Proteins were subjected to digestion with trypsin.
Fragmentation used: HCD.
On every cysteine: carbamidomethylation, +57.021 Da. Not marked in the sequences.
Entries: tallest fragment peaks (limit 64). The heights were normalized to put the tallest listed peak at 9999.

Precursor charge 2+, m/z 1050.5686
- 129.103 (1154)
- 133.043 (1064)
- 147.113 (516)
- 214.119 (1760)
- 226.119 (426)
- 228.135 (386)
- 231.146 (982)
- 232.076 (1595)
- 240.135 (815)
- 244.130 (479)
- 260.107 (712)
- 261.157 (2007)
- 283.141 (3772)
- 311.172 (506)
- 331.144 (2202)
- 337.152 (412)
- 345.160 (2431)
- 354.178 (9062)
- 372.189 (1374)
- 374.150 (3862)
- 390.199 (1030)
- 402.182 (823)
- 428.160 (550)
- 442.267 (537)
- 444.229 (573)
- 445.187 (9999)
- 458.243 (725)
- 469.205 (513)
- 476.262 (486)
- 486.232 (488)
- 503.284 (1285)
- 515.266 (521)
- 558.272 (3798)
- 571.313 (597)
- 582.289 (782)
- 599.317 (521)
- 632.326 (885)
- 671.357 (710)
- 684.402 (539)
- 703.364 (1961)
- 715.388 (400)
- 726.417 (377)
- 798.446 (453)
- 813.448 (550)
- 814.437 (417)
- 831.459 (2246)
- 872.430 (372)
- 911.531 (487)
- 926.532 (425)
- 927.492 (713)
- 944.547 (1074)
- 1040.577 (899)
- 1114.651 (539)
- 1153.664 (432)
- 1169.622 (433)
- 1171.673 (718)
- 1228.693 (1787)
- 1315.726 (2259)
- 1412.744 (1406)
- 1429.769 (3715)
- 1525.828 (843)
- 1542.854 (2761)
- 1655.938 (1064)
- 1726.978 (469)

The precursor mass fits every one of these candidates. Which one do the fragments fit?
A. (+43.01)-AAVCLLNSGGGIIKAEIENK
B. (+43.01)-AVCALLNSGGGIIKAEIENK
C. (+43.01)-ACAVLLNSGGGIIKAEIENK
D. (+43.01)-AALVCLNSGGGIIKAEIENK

B; (+43.01)-AVCALLNSGGGIIKAEIENK.

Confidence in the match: 0.99
Peak assignments: 129.103 (y1-H2O), 133.043 (imm C(cam)), 147.113 (y1), 214.119 (b2), 228.135 (internal LN), 232.076 (internal CA), 244.130 (y2-NH3), 260.107 (internal VC), 261.157 (y2), 331.144 (internal VCA), 345.160 (internal CAL), 372.189 (y3-H2O), 374.150 (b3), 390.199 (y3), 442.267 (internal IKAE), 444.229 (internal VCAL), 445.187 (b4), 458.243 (internal CALL), 503.284 (y4), 558.272 (b5), 632.326 (y5), 671.357 (b6), 703.364 (y6), 715.388 (y14^2), 813.448 (y7-H2O), 814.437 (y7-NH3), 831.459 (y7), 872.430 (b8), 926.532 (y8-H2O), 944.547 (y8), 1114.651 (y10), 1153.664 (y11-H2O), 1171.673 (y11), 1228.693 (y12), 1315.726 (y13), 1412.744 (y14-NH3), 1429.769 (y14), 1525.828 (y15-NH3), 1542.854 (y15), 1655.938 (y16), 1726.978 (y17)